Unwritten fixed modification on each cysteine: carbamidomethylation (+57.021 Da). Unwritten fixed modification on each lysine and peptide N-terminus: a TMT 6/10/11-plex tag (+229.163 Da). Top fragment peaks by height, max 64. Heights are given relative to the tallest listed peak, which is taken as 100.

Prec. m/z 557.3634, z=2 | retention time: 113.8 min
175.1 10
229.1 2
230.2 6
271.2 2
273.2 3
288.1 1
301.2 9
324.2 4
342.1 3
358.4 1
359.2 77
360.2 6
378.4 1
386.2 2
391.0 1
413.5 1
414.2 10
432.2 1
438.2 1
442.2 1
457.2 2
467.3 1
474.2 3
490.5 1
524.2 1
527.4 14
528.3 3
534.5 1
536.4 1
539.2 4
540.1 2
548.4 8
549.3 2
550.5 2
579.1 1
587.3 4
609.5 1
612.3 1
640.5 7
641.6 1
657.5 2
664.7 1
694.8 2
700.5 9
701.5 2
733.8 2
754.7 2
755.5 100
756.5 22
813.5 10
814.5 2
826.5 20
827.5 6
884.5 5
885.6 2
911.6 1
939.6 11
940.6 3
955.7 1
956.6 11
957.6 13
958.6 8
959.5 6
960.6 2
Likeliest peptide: ALLLDALR
Confidence: very high, 99%
Calculated monoisotopic mass: 1112.7120 Da
Explained intensity: 77%
Backbone bonds with an ion: 7 of 7
Protein: GH3 domain-containing protein (GHDC, Q8N2G8)
Position in protein: 184-191
Species: Homo sapiens
Order not shown by the fragments: none
What each peak is: 175.1 y1; 273.2 a1; 301.2 b1; 359.2 y3; 360.2 y3 isotope; 386.2 a2; 414.2 b2; 474.2 y4; 527.4 b3; 528.3 b3 isotope; 548.4 prec-H2O++; 587.3 y5; 640.5 b4; 641.6 b4 isotope; 700.5 y6; 701.5 y6 isotope; 755.5 b5; 756.5 b5 isotope; 813.5 y7; 814.5 y7 isotope; 826.5 b6; 827.5 b6 isotope; 939.6 b7; 940.6 b7 isotope

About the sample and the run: Organism: Homo sapiens. Sample conditions: strain: SH-SY5Y; material: cell lysate; extract: streptavidin enrichment of probe-labelled proteins. Digestion of the proteins employed trypsin. Acquired on Orbitrap Fusion Lumos with CID. Expect fragment mass errors of up to 0.5 m/z.